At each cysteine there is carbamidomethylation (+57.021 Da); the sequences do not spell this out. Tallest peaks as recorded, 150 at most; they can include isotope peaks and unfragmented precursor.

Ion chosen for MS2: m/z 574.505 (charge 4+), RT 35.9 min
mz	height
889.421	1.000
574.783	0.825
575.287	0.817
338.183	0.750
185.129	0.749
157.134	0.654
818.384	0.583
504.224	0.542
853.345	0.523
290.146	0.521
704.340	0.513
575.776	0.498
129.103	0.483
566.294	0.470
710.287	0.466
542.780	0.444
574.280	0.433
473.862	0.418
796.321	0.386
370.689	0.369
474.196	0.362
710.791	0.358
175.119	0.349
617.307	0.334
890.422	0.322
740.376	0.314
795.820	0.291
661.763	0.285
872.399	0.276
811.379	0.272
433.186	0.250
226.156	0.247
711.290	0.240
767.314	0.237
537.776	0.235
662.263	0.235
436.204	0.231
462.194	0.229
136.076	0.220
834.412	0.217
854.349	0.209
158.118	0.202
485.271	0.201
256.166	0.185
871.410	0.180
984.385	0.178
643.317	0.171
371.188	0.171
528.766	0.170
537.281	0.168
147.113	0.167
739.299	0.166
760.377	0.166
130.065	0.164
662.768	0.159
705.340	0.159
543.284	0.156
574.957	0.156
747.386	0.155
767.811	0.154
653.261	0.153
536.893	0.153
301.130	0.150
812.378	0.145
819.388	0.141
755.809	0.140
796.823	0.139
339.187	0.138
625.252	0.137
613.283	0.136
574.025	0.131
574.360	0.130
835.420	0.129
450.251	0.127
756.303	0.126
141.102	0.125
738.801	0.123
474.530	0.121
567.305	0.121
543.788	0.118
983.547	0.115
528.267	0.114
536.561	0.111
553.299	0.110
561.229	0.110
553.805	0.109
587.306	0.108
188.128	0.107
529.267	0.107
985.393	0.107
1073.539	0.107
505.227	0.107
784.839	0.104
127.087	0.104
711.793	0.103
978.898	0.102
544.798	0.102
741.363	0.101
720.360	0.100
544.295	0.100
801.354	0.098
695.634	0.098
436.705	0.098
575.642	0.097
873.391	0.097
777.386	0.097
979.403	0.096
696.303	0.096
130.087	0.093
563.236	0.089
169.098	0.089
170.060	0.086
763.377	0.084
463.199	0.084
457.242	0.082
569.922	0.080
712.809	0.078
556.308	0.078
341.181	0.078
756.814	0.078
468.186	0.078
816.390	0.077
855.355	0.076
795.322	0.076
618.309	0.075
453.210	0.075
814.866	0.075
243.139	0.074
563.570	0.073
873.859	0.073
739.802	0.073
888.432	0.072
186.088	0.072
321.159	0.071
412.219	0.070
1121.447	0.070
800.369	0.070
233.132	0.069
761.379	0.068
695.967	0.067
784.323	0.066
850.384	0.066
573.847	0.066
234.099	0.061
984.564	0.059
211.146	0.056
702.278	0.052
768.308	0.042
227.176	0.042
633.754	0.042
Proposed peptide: [Acetyl]-APKPDGPGGGPGGSHMGGNYGDDR (confidence 0.90)
Chemical formula: C94H139N31O35S | Calculated mass: 2293.9771 Da | Source protein: RNA-binding protein FUS (FUS, P35637) | Observed mass: 2293.991 Da | Order not shown by the fragments: A1-P2, P4-G6, G12-S14, G21-D22
Labelled peaks: 175.119 y(1)+, 290.146 y(2)+, 462.194 y(4)+, 625.252 y(5)+, 739.299 y(6)+, 796.321 y(7)+, 853.345 y(8)+, 984.385 y(9)+, 1121.447 y(10)+, 561.229 y(10)++, 661.763 y(13)++, 710.287 y(14)++, 473.862 y(14)+++, 738.801 y(15)++, 767.314 y(16)++, 795.820 y(17)++, 563.236 y(18)+++, 978.898 y(21)++, 695.634 y(22)+++, 341.181 int(KPD), 136.076 immonium Y, 463.199 y(4)+ isotope, 474.196 y(14)+++ isotope, 474.530 y(14)+++ 2nd isotope, 563.570 y(18)+++ isotope, 662.263 y(13)++ isotope, 662.768 y(13)++ 2nd isotope, 695.967 y(22)+++ isotope, 696.303 y(22)+++ 2nd isotope, 710.791 y(14)++ isotope, 711.290 y(14)++ 2nd isotope, 711.793 y(14)++ 3rd isotope, 767.811 y(16)++ isotope, 768.308 y(16)++ 2nd isotope, 854.349 y(8)+ isotope, 855.355 y(8)+ 2nd isotope, 979.403 y(21)++ isotope, 985.393 y(9)+ isotope

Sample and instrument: Sample organism: Homo sapiens. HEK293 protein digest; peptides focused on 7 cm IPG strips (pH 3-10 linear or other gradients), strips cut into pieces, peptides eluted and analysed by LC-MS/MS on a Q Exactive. Sample details: run type: fraction series; strain: HEK293; material: cells; dose: 250 µg peptide; fraction: 05. Proteins were cut into peptides with trypsin. The fragments were produced by HCD.